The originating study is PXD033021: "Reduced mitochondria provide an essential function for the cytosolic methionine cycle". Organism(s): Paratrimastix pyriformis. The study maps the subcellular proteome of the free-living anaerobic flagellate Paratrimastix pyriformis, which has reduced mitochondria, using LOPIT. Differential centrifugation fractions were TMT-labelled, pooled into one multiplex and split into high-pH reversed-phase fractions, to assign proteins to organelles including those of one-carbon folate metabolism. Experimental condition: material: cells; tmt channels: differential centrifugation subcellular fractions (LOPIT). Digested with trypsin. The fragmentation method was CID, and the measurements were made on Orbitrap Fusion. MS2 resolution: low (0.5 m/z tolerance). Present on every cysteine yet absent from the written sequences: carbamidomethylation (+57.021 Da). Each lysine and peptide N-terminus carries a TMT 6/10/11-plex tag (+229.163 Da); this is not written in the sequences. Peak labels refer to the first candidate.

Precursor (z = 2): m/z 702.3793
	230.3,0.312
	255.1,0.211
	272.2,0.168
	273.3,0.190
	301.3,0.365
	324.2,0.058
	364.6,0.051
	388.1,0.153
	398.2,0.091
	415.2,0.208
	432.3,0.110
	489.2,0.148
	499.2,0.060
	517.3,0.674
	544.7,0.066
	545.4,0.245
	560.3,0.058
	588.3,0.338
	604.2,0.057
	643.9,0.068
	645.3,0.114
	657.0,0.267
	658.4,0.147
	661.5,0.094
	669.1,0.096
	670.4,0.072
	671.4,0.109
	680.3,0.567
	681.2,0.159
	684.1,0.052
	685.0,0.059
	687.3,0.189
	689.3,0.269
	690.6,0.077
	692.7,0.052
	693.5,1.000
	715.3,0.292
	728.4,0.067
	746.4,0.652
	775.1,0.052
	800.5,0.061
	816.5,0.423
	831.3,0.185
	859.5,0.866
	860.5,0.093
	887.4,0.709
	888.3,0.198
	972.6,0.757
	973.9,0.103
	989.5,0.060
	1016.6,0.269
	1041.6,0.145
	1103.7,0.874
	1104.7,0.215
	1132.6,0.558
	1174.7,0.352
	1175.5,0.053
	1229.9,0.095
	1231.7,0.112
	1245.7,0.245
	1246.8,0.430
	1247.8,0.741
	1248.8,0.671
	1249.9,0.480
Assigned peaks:
| m/z | ion |
|---|---|
| 272.2 | y2 +PR |
| 432.3 | y3 +C |
| 545.4 | y4 +L |
| 658.4 | y5 +I |
| 715.3 | y6 +G |
| 816.5 | y7 +T |
| 887.4 | y8 +A |
| 1016.6 | y9 +E |
| 1103.7 | y10 +S |
| 301.3 | b1 +A |
| 388.1 | b2 +S |
| 517.3 | b3 +E |
| 588.3 | b4 +A |
| 689.3 | b5 +T |
| 746.4 | b6 +G |
| 859.5 | b7 +I |
| 972.6 | b8 +L |
| 1132.6 | b9 +C |
| 1229.9 | b10 +P |
| 255.1 | y2-NH3 |
| 415.2 | y3-NH3 |
| 499.2 | b3-H2O |
| 671.4 | b5-H2O |
| 728.4 | b6-H2O |
| 273.3 | a1 |
| 489.2 | a3 |
| 560.3 | a4 |
| 693.5 | p-H2O^2 |
| 860.5 | b7+i |
| 888.3 | y8+i |
| 1104.7 | y10+i |
First choice: ASEATGILCPR
Estimated confidence: confident
Other contenders: none
Mods: only the fixed ones | Calculated monoisotopic mass: 1402.7441 Da | Precursor error: -0.1 ppm | Intensity explained: 63% | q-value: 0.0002 | Organism: Paratrimastix pyriformis | Precursor neutral mass: 1402.744 Da | Residues whose order the peaks leave open: none